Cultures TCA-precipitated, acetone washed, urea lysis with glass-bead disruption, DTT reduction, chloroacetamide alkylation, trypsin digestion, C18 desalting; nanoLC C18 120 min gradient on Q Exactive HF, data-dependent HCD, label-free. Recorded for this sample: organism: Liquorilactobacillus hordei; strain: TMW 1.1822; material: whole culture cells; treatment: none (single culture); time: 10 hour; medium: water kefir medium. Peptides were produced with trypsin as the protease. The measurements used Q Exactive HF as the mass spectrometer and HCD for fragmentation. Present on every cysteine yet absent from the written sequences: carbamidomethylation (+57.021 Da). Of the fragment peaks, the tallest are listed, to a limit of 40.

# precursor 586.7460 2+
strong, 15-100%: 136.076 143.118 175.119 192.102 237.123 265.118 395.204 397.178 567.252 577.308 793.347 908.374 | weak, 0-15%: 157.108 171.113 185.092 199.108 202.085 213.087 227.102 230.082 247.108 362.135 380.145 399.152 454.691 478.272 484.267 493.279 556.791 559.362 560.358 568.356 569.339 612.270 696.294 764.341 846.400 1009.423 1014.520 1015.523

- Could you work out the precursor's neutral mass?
  1171.477 Da, found by subtracting 1.00728 from the m/z and multiplying the difference by 2.

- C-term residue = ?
  That is arginine (R).

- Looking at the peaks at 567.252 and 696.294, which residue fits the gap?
  Measured gap 129.042 versus residue mass 129.043: a match to glutamate (E).

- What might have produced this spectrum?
  1) YTDPEGDYGR - 99%

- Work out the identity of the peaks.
  136.08 = Y immonium; 157.11 = y1-H2O; 175.12 = y1; 185.09 = internal DP-CO; 199.11 = internal PE-CO; 213.09 = internal DP; 227.10 = internal PE; 237.12 = a2; 247.11 = b2-H2O; 265.12 = b2; 362.14 = b3-H2O; 380.15 = b3; 395.20 = y3; 397.18 = y7++; 399.15 = internal DPEG; 454.69 = y8++; 567.25 = y5; 696.29 = y6; 793.35 = y7; 908.37 = y8; 1009.42 = y9

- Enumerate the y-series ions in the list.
  y1, y3, y5, y6, y7, y8 and y9.